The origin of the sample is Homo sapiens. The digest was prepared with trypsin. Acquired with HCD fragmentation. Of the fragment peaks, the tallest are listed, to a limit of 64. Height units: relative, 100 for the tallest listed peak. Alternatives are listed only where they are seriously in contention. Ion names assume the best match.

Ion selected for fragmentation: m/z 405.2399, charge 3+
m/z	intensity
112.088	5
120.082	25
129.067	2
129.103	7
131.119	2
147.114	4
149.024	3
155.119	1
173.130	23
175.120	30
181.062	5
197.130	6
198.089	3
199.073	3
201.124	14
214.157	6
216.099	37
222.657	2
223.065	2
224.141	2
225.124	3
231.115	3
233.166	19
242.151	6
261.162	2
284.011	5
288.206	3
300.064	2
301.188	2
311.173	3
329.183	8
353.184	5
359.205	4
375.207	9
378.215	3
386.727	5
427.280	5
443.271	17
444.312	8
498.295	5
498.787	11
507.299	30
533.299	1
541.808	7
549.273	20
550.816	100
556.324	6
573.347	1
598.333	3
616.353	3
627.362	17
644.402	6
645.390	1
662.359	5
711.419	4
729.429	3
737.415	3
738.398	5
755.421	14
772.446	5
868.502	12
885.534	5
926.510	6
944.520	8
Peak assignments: y1 +R = 175.120, y3(2+) +LR = 222.657, y4 +E = 573.347, y6 +QA = 772.446, y6(2+) = 386.727, y7 +L = 885.534, y7(2+) = 443.271, y8(2+) +Q = 507.299, y9(2+) +S = 550.816, b2 +IS = 201.124, b3 +Q = 329.183, y3-NH3 = 427.280, y4-NH3 = 556.324, y5-NH3 = 627.362, y6-NH3 = 755.421, y6-NH3(2+) = 378.215, y7-NH3 = 868.502, y8-H2O(2+) = 498.295, y8-NH3(2+) = 498.787, y9-H2O(2+) = 541.808, b3-H2O = 311.173, a2 = 173.130, a3 = 301.188, internal SQ-H2O = 198.089, internal QL-CO = 214.157, internal SQ = 216.099, internal QL = 242.151, immonium R-NH3 = 112.088
Sequences that fit:
1. ISQLQAELRR - 99%
PTMs: none; Elemental formula: C51H92N18O16; Theoretical neutral mass: 1212.6939 Da; Mass error: +3.3 ppm; Share of listed intensity explained: 67%; Backbone bonds with an ion: 7 of 9; From protein: Galactosylgalactosylxylosylprotein 3-beta-glucuronosyltransferase 3 (B3GAT3, O94766); Protein positions: 51-60; Order not shown by the fragments: Q5-A6, L8-R9